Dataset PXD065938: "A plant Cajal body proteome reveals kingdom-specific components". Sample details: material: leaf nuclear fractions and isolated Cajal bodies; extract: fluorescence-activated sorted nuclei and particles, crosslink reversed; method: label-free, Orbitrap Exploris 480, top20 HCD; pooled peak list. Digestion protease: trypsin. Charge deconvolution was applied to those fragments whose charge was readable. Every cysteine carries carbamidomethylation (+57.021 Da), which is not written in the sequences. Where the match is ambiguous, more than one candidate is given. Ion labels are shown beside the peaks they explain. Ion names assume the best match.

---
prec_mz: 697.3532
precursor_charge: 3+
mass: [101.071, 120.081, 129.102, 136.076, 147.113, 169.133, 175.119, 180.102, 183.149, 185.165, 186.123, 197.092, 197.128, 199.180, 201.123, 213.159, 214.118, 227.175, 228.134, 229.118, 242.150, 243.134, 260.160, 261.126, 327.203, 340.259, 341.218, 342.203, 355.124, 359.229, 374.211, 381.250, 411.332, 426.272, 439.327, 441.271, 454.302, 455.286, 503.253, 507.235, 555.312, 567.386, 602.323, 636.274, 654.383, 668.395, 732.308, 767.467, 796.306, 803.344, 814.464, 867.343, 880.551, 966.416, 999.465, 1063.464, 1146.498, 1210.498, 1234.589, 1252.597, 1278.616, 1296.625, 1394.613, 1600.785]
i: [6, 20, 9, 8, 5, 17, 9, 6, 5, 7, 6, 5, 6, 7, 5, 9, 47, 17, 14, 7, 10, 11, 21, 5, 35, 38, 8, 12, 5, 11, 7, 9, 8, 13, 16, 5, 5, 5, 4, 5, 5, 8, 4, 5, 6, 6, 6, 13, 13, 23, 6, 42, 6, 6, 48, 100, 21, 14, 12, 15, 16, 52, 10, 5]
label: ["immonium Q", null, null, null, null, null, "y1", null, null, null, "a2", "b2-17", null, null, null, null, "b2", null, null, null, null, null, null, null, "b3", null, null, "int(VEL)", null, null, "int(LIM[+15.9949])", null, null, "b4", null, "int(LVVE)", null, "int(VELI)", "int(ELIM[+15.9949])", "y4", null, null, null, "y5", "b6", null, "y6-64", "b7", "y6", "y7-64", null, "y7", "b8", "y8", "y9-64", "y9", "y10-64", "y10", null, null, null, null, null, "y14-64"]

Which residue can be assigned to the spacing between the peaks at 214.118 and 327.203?
Here the gap is 113.085, a match for leucine or isoleucine (L/I) with its residue mass of 113.084.

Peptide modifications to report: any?
Yes. Modification(s): oxidation on M9 and oxidation on M17.

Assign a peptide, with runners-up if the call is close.
- VNLVVELIM[+15.9949]PVACEQGM[+15.9949]R	very strong

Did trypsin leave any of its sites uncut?
There are none.

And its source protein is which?
Elongation factor TuA, chloroplastic (TUFA, Q40450, Nicotiana sylvestris), residues 441 to 458; number of other genes with the same peptide: 1.

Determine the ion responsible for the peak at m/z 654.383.
That's b6 at m/z 654.383, in other words the first 6 residues (VNLVVE), charge 1+.